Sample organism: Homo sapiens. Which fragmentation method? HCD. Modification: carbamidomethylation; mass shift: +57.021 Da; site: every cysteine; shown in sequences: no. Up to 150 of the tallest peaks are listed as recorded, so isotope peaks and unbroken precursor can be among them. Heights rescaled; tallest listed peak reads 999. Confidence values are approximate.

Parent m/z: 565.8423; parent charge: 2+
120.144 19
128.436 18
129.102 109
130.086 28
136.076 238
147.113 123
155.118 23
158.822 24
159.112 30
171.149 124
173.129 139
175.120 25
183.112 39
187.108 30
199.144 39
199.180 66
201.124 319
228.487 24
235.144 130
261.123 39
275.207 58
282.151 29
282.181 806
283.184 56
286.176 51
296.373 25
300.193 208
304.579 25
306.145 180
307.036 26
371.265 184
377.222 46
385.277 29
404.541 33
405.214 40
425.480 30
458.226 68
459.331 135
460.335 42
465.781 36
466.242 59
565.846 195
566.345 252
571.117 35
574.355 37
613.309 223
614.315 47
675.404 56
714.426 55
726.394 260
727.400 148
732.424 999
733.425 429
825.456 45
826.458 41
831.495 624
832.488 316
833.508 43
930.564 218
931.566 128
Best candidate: LSVVGTDALKK (firm)
Modifications: none
Theoretical neutral mass: 1129.6707 Da
Precursor mass error: -0.6 ppm
Share of listed intensity explained: 70%
Source protein: U4/U6 small nuclear ribonucleoprotein Prp4 (PRPF4, O43172)
Species: Homo sapiens
Precursor neutral mass: 1129.670 Da
Explained peaks: 147.113 [y1], 275.207 [y2], 459.331 [y4], 574.355 [y5], 675.404 [y6], 732.424 [y7], 831.495 [y8], 930.564 [y9], 465.781 [y9 2+], 201.124 [b2], 300.193 [b3], 129.102 [y1-H2O], 130.086 [y1-NH3], 371.265 [y3-NH3], 183.112 [b2-H2O], 282.181 [b3-H2O], 173.129 [a2], 565.846 [p 2+], 159.112 [internal SV-CO], 171.149 [internal VV-CO], 187.108 [internal SV], 199.144 [internal VV], 286.176 [internal SVV], 283.184 [b3-H2O iso1], 460.335 [y4 iso1], 566.345 [p 2+ iso1], 733.425 [y7 iso1], 931.566 [y9 iso1]